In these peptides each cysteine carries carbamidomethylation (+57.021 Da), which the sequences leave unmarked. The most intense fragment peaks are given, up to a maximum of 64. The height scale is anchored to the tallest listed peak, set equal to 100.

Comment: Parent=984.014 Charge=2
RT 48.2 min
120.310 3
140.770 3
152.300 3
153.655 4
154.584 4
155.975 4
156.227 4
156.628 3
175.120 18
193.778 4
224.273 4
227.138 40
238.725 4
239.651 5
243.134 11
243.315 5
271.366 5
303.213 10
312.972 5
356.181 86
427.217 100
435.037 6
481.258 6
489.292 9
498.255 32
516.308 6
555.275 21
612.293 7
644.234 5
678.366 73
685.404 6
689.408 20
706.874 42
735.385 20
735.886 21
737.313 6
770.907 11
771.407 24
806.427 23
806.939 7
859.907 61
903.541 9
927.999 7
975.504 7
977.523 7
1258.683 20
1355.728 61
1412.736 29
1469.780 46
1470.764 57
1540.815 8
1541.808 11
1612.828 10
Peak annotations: [(175.12, "y1 +R"), (303.21, "y2 +K"), (489.29, "y3 +W"), (689.41, "y5 +SL"), (903.54, "y7 +TL"), (1258.68, "y10 +PEE"), (1355.73, "y11 +P"), (678.37, "y11 2+"), (1412.74, "y12 +G"), (706.87, "y12 2+"), (1469.78, "y13 +G"), (735.39, "y13 2+"), (1540.82, "y14 +A"), (770.91, "y14 2+"), (806.43, "y15 2+ +A"), (227.14, "b2 +[Acetyl]-AL"), (356.18, "b3 +E"), (427.22, "b4 +A"), (498.26, "b5 +A"), (555.28, "b6 +G"), (612.29, "b7 +G"), (975.50, "prec-NH3 2+"), (243.13, "int(LE)"), (735.89, "y13 2+ 13C"), (1541.81, "y14 13C")]
First choice: [Acetyl]-ALEAAGGPPEETLSLWKR 99%
Calculated monoisotopic mass: 1966.0160 Da
Protein's organism: Homo sapiens
Precursor neutral mass: 1966.013 Da

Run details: The biological source of the sample is Homo sapiens. Protease: trypsin. The technique used to fragment the peptides was HCD.